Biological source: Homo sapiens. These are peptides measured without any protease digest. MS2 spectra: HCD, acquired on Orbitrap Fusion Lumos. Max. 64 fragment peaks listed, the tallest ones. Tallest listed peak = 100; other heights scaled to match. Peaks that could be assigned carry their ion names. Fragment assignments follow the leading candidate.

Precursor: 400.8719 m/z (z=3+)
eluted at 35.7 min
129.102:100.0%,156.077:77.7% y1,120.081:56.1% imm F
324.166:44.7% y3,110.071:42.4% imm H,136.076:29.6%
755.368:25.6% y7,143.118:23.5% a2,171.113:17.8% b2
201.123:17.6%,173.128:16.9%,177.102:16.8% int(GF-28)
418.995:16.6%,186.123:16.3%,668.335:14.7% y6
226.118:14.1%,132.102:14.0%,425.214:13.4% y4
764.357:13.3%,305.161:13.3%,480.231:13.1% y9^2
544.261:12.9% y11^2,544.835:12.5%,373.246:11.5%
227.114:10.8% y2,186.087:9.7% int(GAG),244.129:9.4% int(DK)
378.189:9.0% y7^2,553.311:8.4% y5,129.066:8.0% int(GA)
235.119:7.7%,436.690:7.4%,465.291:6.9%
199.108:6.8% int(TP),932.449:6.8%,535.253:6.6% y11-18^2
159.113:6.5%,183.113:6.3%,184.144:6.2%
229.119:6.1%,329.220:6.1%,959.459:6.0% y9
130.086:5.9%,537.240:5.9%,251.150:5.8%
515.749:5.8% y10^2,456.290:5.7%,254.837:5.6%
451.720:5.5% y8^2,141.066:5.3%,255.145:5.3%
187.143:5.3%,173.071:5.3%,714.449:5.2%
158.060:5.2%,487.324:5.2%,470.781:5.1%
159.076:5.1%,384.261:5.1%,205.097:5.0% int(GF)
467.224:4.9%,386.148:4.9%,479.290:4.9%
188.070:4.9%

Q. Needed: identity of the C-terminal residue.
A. Histidine [H].

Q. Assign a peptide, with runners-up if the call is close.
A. LGAGFSDKTPAH (confident, 99%)

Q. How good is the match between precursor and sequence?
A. +0.3 ppm, based on a calculated m/z of 400.8718.